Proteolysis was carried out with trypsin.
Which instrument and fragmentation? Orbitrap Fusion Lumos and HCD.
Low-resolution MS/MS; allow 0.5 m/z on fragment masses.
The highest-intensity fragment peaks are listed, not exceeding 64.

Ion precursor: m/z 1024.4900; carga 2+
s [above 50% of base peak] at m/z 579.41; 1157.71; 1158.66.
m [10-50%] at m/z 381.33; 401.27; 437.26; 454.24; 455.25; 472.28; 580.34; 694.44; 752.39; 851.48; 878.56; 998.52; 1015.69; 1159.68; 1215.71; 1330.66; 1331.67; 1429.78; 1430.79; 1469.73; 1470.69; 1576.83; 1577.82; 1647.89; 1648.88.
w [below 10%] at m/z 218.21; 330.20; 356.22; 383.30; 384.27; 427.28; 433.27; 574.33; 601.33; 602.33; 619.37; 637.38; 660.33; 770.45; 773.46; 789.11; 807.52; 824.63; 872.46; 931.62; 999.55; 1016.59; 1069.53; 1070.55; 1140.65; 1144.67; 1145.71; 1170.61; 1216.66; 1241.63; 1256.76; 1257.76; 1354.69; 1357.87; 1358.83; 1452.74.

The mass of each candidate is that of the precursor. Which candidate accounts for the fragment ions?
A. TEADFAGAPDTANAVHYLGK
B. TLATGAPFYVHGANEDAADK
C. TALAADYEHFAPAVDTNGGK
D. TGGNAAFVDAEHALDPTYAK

Selected: D, TGGNAAFVDAEHALDPTYAK.

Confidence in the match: 0.99
Identified fragments: y5 579.41 | b15 1469.73 | y12 1330.66 | y14 1576.83 | y13 1429.78 | b15+i 1470.69 | y9-NH3 998.52 | y14+i 1577.82 | y12+i 1331.67 | y13+i 1430.79 | y5+i 580.34 | y15 1647.89 | b6-NH3 455.25 | y8 878.56 | y11 1215.71 | b5 401.27 | y15+i 1648.88 | b6 472.28 | b6-H2O 454.24 | y6 694.44 | y3 381.33 | b5-NH3 384.27 | b7-NH3 602.33 | y7 807.52 | y14^2 789.11 | b13 1241.63 | y9-NH3+i 999.55 | y11+i 1216.66 | b14 1354.69 | y10 1144.67 | b4 330.20 | y15^2 824.63 | b7-H2O 601.33 | b12 1170.61 | b7 619.37 | y2 218.21 | b5-H2O 383.30 | y10+i 1145.71 | b15-NH3 1452.74